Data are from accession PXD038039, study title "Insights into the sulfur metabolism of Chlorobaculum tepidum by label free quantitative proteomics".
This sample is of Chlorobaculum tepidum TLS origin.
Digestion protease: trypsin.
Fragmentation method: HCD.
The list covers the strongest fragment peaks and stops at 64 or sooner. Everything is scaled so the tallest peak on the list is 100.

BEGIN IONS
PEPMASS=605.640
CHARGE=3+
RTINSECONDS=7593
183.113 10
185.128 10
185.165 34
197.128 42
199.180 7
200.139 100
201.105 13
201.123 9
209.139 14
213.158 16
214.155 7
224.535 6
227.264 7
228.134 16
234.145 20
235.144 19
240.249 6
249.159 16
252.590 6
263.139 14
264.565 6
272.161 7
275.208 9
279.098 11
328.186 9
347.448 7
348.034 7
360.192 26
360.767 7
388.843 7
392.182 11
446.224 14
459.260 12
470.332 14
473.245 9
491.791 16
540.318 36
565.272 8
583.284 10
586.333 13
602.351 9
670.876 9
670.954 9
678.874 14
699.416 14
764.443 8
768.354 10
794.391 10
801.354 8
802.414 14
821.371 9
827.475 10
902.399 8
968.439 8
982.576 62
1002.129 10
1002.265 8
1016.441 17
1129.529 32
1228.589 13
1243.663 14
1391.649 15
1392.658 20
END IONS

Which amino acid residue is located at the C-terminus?
Lysine, i.e. K.

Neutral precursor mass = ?
Multiplying (m/z − 1.00728) by 3 gives a neutral mass of 1813.898 Da.

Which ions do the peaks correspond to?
[(200.14, "a2"), (228.13, "b2"), (234.15, "y2"), (360.19, "PVY internal"), (446.22, "y4"), (459.26, "PVYV internal"), (565.27, "y9^2"), (583.28, "y5"), (794.39, "y13^2"), (801.35, "y6"), (902.40, "y7"), (1016.44, "y8"), (1129.53, "y9"), (1228.59, "y10"), (1391.65, "y11"), (1392.66, "y11 isotope")]

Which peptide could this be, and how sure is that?
NIPVYVLNTW[Dioxidation]HPDSK
Probability: 90%

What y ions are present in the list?
y2, y4, y5, y6, y7, y8, y9, y10, y11 and y13.